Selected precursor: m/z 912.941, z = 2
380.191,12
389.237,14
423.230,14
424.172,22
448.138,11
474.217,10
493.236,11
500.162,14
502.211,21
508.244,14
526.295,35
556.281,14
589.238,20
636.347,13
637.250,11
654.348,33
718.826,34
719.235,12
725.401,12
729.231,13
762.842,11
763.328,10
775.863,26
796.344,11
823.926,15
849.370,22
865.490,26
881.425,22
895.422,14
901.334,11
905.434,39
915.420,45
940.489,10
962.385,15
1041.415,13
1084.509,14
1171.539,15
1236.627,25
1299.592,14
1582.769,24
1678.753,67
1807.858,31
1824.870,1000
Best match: KDEESGGGSNPLQHLEK
Match probability: 90%
Not ruled out: n/a
Elemental formula: C75H121N23O30 | Calculated monoisotopic mass: 1823.8650 Da | Stretches of unproven order: K1-E4, G6-S9, N10-L12, L15-E16
Matched peaks: 389.237 = y3; 526.295 = y4; 654.348 = y5; 1236.627 = y12; 502.211 = b4; 589.238 = b5; 424.172 = b9^2+; 1299.592 = b13; 718.826 = b14^2+; 1678.753 = b16; 636.347 = y5-H2O; 1041.415 = b11-NH3; 474.217 = a4; 1824.870 = precursor

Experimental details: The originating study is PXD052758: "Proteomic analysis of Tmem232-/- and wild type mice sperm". Material from Mus musculus was analysed. Recorded for this sample: material: sperm from caudal epididymis; time: 8 weeks old; multiplexed genotypes: Tmem232 knockout and wild type. Proteolytic enzyme: trypsin. The instrument was timsTOF Pro. Note that fragments of known charge are reported as if singly charged.